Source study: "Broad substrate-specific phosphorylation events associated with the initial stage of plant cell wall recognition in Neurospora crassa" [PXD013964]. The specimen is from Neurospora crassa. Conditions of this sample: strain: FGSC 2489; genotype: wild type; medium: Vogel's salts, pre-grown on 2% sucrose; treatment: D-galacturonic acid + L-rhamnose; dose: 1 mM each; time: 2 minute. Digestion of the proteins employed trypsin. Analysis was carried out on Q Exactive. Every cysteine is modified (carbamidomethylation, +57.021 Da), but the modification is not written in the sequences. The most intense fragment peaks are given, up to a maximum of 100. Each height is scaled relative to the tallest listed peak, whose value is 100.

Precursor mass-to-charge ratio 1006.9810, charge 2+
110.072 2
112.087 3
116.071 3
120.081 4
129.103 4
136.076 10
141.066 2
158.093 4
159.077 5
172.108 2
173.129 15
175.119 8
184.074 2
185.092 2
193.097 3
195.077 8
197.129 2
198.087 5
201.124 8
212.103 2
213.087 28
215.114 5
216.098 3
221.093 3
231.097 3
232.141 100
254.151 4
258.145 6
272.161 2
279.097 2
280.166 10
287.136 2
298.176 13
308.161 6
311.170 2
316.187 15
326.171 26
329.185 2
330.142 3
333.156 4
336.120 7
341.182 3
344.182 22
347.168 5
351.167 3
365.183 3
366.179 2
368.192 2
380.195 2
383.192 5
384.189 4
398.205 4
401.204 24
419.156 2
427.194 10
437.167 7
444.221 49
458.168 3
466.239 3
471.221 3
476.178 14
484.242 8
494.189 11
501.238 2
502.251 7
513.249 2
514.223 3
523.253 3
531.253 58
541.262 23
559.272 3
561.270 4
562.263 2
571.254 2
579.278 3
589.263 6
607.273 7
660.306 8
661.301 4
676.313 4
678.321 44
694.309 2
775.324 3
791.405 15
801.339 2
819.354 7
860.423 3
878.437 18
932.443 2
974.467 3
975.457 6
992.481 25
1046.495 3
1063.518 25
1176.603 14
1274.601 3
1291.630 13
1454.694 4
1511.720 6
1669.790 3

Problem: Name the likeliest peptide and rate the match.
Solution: (ac)-TSIGTGYDLANSIFSPDGR
Certainty: 99%

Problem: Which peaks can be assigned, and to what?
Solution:
  232.141 y2
  531.253 y5
  444.221 y4
  678.321 y6
  213.087 b2-H2O
  326.171 b3-H2O
  1063.518 y10
  992.481 y9
  401.204 b4
  541.262 b6-H2O
  344.182 b3
  878.437 y8
  173.129 int SI-CO
  791.405 y7
  316.187 a3
  1176.603 y11
  1291.630 y12
  427.194 y4-NH3
  136.076 Imm-Y
  175.119 y1
  484.242 b5-H2O
  201.124 int SI
  660.306 y6-H2O
  502.251 b5
  819.354 b8-H2O
  437.167 int TGYD
  336.120 int GYD
  258.145 int SIG
  975.457 y9-NH3
  1511.720 y14
  159.077 int GT
  198.087 int GTG-H2O
  383.192 b4-H2O
  215.114 y2-NH3
  347.168 y3
  158.093 y1-NH3
  1454.694 y13
  254.151 int IGT-H2O
  661.301 y6-NH3
  120.081 Imm-F
  1669.790 y16
  514.223 y5-NH3
  1046.495 y10-NH3
  231.097 b2
  216.098 int GTG
  330.142 y3-NH3
  559.272 b6
  523.253 y10-H2O++
  860.423 y8-H2O
  193.097 int GY-CO
  1274.601 y12-NH3
  221.093 int GY
  974.467 y9-H2O
  116.071 a1
  112.087 Imm-R-NH3
  185.092 int SP
  272.161 int IGT
  932.443 b9-H2O
  279.097 int YD
  141.066 int GT-H2O
  329.185 int IGTG

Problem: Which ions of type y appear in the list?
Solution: y1, y2, y3, y4, y5, y6, y7, y8, y9, y10, y11, y12, y13, y14 and y16.